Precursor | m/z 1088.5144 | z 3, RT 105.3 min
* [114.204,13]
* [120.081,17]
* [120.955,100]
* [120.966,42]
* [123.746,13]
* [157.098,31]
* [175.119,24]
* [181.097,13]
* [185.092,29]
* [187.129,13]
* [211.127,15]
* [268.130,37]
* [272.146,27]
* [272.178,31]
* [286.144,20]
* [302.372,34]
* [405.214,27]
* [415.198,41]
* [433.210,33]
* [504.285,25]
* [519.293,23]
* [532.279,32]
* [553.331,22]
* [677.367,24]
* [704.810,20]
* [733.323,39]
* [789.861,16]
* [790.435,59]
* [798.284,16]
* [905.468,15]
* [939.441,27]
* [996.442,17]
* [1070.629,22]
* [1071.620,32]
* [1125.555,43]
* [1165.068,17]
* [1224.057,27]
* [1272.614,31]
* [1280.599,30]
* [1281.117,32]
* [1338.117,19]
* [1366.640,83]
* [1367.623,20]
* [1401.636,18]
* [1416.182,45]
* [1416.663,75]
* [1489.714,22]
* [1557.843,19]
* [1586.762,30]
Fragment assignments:
ion	m/z
immonium F	120.081
a2	157.098
y1	175.119
b2	185.092
b3-18	268.130
b3	286.144
a4	405.214
b4-18	415.198
b4	433.210
a5	504.285
y5	519.293
b5	532.279
y7	677.367
b13(2+)	704.810
b14(2+)	733.323
b15(2+)	789.861
y8	790.435
y9	905.468
b20(2+)	996.442
y11	1125.555
y24(2+)	1224.057
y12	1272.614
y25(2+)	1280.599
y26(2+)	1338.117
y27(2+)	1366.640
b28(2+)	1401.636
y28(2+)	1416.182
y29(2+)	1489.714
y16	1586.762
Likeliest peptide: SPTFVGDLTMAHEGIVGGAEFGYDISAGSISR with a sodium ion in place of a proton (+21.982 Da); the site is not settled - highly likely
Protein match: Non-selective voltage-gated ion channel 1 (POR1, P04840) | Protein's organism: Saccharomyces cerevisiae

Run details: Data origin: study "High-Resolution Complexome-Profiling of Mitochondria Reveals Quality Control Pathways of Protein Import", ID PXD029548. Sample origin: Saccharomyces cerevisiae. Conditions of this sample: material: isolated mitochondria; extract: digitonin-solubilised protein complexes, blue native gel slice; fraction: gel slice 113. The peptides result from digestion with trypsin. Spectra were acquired on Orbitrap Exploris 480.